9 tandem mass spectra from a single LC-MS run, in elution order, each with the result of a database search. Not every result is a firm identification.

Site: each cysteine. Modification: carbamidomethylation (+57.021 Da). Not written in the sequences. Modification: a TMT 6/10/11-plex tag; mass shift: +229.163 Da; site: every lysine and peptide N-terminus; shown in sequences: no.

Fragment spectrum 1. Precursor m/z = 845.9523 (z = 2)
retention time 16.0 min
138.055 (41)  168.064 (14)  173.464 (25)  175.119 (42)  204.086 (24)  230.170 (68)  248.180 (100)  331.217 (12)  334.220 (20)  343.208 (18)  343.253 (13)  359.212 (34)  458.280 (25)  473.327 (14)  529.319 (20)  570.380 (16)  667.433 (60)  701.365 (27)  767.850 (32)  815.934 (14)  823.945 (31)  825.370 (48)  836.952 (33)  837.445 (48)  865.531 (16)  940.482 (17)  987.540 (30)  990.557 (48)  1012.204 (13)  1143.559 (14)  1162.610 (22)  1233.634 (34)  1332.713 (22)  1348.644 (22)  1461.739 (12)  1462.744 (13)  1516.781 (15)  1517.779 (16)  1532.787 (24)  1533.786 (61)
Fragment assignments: 175.12 [y1+]; 990.56 [y10+]; 1162.61 [y12+]; 1332.71 [y14+]; 359.21 [b1+]; 458.28 [b2+]; 529.32 [b3+]; 701.37 [b5+]; 331.22 [a1+]; 836.95 [p-H2O++]; 837.45 [p-NH3++]; 230.17 [tag ion]
Putative IDs:
  EVAGDGTTTATVLAR | about even

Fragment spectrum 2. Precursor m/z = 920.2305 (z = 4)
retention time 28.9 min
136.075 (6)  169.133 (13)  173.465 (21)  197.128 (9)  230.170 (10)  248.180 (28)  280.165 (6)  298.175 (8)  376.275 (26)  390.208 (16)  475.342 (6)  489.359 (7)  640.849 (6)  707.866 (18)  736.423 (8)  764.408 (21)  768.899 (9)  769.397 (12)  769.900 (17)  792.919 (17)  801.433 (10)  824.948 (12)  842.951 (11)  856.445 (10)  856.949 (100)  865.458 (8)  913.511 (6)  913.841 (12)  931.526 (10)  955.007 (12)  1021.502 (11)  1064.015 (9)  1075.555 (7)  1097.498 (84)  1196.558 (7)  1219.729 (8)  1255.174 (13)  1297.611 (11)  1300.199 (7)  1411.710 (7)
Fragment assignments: 390.21 [y3+]; 1097.50 [y9+]; 1196.56 [y10+]; 1297.61 [y11+]; 707.87 [b8++]; 764.41 [b9++]; 792.92 [b10++]; 856.95 [b11++]; 955.01 [b13++]; 169.13 [internal PV-CO]; 197.13 [internal PV]; 280.17 [internal PVT-H2O]; 298.18 [internal PVT]; 136.08 [imm(Y)]; 230.17 [tag ion]
Putative IDs:
  M[Oxidation]KETAESYLGQPVTSAVITVPAYFNDSQR via the M+1 peak | highly likely
Formula: C157[13C]8H260N38[15N]2O52S
Theoretical neutral mass: 3675.8860 Da
Intensity explained: 55%
From protein: Heat shock protein 70-like protein (CTHT_0007430, G0RYP6)
Species: Chaetomium thermophilum

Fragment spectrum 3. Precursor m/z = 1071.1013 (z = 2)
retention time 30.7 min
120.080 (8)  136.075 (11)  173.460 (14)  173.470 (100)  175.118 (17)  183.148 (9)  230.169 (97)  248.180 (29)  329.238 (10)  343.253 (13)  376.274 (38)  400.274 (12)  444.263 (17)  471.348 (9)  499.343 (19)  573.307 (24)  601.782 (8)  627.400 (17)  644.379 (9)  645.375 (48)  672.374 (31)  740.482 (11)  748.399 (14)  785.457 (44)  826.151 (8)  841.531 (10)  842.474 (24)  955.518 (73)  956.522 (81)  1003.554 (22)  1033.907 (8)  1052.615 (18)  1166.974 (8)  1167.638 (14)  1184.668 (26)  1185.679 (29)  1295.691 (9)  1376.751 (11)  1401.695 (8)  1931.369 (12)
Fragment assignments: 175.12 [y1+]; 955.52 [y8+]; 343.25 [b1+]; 400.27 [b2+]; 499.34 [b3+]; 627.40 [b4+]; 740.48 [b5+]; 841.53 [b6+]; 1184.67 [b9+]; 1052.62 [b8-NH3+]; 1167.64 [b9-NH3+]; 471.35 [a3+]; 230.17 [tag ion]; 956.52 [y8+ isotope]; 1185.68 [b9+ isotope]
Putative IDs:
  LGVQITIDDPEQLEAIR via the M+2 peak | almost certain
Formula: C91[13C]4H160N23[15N]O31
Theoretical neutral mass: 2138.1786 Da
Intensity explained: 46%
From protein: T-complex protein 1 subunit alpha (CTHT_0036130, G0S7A2)
Species: Chaetomium thermophilum

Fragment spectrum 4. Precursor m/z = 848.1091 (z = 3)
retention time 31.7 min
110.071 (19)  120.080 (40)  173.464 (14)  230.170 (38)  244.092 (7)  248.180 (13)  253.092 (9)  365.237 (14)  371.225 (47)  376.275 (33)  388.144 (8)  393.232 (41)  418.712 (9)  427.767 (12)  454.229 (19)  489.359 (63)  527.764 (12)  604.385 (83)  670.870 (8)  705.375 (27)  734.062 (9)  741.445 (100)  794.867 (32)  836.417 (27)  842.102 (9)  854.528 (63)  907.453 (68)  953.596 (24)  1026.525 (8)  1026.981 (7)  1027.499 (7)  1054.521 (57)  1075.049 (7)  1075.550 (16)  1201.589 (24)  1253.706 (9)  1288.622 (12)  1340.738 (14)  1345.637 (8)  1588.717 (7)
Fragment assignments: 376.28 [y1+]; 489.36 [y2+]; 604.39 [y3+]; 741.45 [y4+]; 371.23 [y4++]; 854.53 [y5+]; 427.77 [y5++]; 953.60 [y6+]; 1253.71 [y9+]; 1340.74 [y10+]; 670.87 [y10++]; 1026.53 [y16++]; 1075.05 [y17++]; 393.23 [b1+]; 705.38 [b4+]; 836.42 [b5+]; 907.45 [b6+]; 1054.52 [b7+]; 1201.59 [b8+]; 1288.62 [b9+]; 1345.64 [b10+]; 1588.72 [b12+]; 1026.98 [b16++]; 365.24 [a1+]; 842.10 [p-NH3+++]; 244.09 [internal NE]; 253.09 [internal HD]; 388.14 [internal SGNE]; 110.07 [imm(H)]; 120.08 [imm(F)]; 230.17 [tag ion]; 1075.55 [y17++ isotope]
Putative IDs:
  YPNTMAFFSGNEVIHDLK via the M+1 peak | almost certain
Formula: C111[13C]8H179N25[15N]2O32S
Theoretical neutral mass: 2540.3139 Da
Intensity explained: 89%
From protein: 1,3-beta-glucanosyltransferase (CTHT_0035460, G0S6S8)
Species: Chaetomium thermophilum

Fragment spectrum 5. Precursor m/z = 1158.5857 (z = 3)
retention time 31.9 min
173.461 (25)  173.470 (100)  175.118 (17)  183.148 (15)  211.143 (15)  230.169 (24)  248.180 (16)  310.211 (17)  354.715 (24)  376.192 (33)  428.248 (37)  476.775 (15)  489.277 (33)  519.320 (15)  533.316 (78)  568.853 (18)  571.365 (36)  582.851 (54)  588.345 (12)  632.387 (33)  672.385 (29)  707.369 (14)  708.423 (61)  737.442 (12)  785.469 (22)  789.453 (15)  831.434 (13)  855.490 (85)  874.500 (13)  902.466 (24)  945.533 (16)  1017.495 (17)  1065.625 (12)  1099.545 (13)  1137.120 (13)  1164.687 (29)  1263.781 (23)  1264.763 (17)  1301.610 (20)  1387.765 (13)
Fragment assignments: 175.12 [y1+]; 376.19 [y3+]; 489.28 [y4+]; 588.35 [y5+]; 831.43 [y7+]; 902.47 [y8+]; 571.37 [b3+]; 708.42 [b4+]; 354.72 [b4++]; 855.49 [b5+]; 428.25 [b5++]; 476.78 [b6++]; 1065.63 [b7+]; 533.32 [b7++]; 1164.69 [b8+]; 582.85 [b8++]; 632.39 [b9++]; 789.45 [b11++]; 1099.55 [y10-CH4SO+]; 183.15 [internal PL-CO]; 211.14 [internal PL]; 310.21 [internal PLV]; 230.17 [tag ion]
Putative IDs:
  LIDHFPLVVWQTGSGTQSNM[Oxidation]NANEVISNR via the M+1 peak | more likely than not
  LIDHFPLVVWQTGSGTQSNM[Oxidation]N[Deamidated]ANEVISNR | less likely
From protein: fumarate hydratase (CTHT_0012530, G0S168)
Species: Chaetomium thermophilum

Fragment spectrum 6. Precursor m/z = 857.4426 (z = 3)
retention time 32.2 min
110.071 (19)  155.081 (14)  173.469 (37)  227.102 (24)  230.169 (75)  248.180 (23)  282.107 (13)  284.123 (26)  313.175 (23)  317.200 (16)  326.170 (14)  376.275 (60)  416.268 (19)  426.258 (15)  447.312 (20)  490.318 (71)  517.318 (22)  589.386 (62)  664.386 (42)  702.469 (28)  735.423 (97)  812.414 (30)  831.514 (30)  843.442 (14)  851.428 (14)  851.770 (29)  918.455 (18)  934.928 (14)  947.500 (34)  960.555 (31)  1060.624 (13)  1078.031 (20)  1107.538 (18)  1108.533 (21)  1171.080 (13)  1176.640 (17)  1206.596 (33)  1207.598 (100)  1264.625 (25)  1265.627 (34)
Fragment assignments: 376.28 [y1+]; 490.32 [y2+]; 589.39 [y3+]; 702.47 [y4+]; 831.51 [y5+]; 960.56 [y6+]; 812.41 [y12++]; 918.46 [y14++]; 1078.03 [y17++]; 317.20 [b1+]; 416.27 [b2+]; 517.32 [b3+]; 664.39 [b4+]; 735.42 [b5+]; 947.50 [b7+]; 1107.54 [b8+]; 1206.60 [b9+]; 851.77 [p-NH3+++]; 155.08 [internal GP]; 284.12 [internal APD]; 230.17 [tag ion]; 1108.53 [b8+ isotope]
Putative IDs:
  SVTFAPDCVGPEVEEIVNK with a sodium ion in place of a proton (+21.982 Da) (unlocalised) | highly likely
From protein: Phosphoglycerate kinase (CTHT_0037370, G0S7X8)
Species: Chaetomium thermophilum

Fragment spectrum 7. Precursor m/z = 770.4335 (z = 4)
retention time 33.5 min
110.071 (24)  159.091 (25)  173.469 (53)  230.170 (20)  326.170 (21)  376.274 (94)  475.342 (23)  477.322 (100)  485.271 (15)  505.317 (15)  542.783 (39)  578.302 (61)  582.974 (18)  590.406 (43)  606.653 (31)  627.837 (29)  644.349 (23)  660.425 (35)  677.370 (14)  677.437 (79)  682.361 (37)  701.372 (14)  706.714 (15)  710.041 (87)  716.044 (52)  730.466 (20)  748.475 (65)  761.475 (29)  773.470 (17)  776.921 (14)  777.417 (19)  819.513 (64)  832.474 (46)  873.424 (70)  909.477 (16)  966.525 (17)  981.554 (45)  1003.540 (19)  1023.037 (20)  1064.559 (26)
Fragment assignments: 376.27 [y1+]; 477.32 [y2+]; 590.41 [y3+]; 677.44 [y4+]; 748.48 [y5+]; 819.51 [y6+]; 832.47 [b6+]; 485.27 [b7++]; 542.78 [b8++]; 578.30 [b9++]; 627.84 [b10++]; 677.37 [b11++]; 776.92 [b13++]; 582.97 [b15+++]; 909.48 [b16++]; 606.65 [b16+++]; 644.35 [b17+++]; 1023.04 [b18++]; 682.36 [b18+++]; 716.04 [b19+++]; 777.42 [b21+++]; 730.47 [y5-H2O+]; 1064.56 [b19-H2O++]; 110.07 [imm(H)]; 230.17 [tag ion]
Putative IDs:
  FEALAAHDAVVQAHGALNTLAASLTK via the M+1 peak | almost certain
Formula: C132[13C]8H227N35[15N]2O40
Theoretical neutral mass: 3076.7075 Da
Intensity explained: 67%
From protein: fumarate hydratase (CTHT_0012530, G0S168)
Species: Chaetomium thermophilum

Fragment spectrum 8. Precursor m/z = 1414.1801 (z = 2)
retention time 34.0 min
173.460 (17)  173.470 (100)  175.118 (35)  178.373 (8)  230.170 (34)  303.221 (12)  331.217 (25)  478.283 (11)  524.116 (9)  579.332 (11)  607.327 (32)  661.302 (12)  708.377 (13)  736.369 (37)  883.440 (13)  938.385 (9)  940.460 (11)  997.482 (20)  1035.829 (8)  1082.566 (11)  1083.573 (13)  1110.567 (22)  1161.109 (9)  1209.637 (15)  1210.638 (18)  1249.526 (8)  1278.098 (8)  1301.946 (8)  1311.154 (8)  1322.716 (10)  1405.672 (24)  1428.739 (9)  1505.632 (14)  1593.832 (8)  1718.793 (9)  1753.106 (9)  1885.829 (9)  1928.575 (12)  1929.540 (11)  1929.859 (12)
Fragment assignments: 175.12 [y1+]; 661.30 [y5+]; 331.22 [b1+]; 478.28 [b2+]; 607.33 [b3+]; 736.37 [b4+]; 883.44 [b5+]; 940.46 [b6+]; 997.48 [b7+]; 1110.57 [b8+]; 1209.64 [b9+]; 1322.72 [b10+]; 303.22 [a1+]; 579.33 [a3+]; 708.38 [a4+]; 1082.57 [a8+]; 230.17 [tag ion]; 1083.57 [a8+ isotope]; 1210.64 [b9+ isotope]
Putative IDs:
  TFEEFGGIVLANACGPCIGQWDR via the M+1 peak | highly likely
Formula: C122[13C]4H189N32[15N]O37S2
Theoretical neutral mass: 2825.3468 Da
Intensity explained: 53%
From protein: Aconitate hydratase, mitochondrial (CTHT_0048840, G0SB45)
Species: Chaetomium thermophilum

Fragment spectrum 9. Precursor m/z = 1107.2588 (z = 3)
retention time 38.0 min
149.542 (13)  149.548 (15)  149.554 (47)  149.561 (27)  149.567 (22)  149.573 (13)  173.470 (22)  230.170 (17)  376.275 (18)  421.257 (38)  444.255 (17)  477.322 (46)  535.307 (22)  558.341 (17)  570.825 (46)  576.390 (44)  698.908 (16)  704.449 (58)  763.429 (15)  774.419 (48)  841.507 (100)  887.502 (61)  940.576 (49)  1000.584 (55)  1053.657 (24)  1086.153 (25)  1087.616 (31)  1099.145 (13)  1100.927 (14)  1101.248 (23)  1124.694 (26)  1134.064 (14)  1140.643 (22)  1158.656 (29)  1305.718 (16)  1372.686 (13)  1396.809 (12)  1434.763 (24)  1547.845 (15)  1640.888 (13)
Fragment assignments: 376.28 [y1+]; 477.32 [y2+]; 576.39 [y3+]; 704.45 [y4+]; 841.51 [y5+]; 421.26 [y5++]; 940.58 [y6+]; 1053.66 [y7+]; 1124.69 [y8+]; 1396.81 [y11+]; 698.91 [y11++]; 763.43 [y12++]; 1640.89 [y13+]; 558.34 [b3+]; 774.42 [b5+]; 887.50 [b6+]; 1000.58 [b7+]; 1087.62 [b8+]; 1158.66 [b9+]; 1305.72 [b10+]; 1434.76 [b11+]; 1547.85 [b12+]; 1140.64 [b9-H2O+]; 1100.93 [p-H2O+++]; 1101.25 [p-NH3+++]; 230.17 [tag ion]
Putative IDs:
  SQLSEILSAFELMDEGSQALVHQVTK via the M+1 peak | almost certain
Formula: C140[13C]8H242N34[15N]2O47S
Theoretical neutral mass: 3317.7583 Da
Intensity explained: 73%
From protein: D-2-hydroxyglutarate dehydrogenase, mitochondrial (CTHT_0069840, G0SHF5)
Species: Chaetomium thermophilum

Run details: organism=Thermochaetoides thermophila. Sample details: strain: CGMCC 3.17990; material: mycelium; medium: CCM medium; time: 3 days growth; temperature: 30, 50 and 55 °C mixed in one TMT set; fraction: 11. The protease used was trypsin. Run on Q Exactive Plus, fragmented with HCD.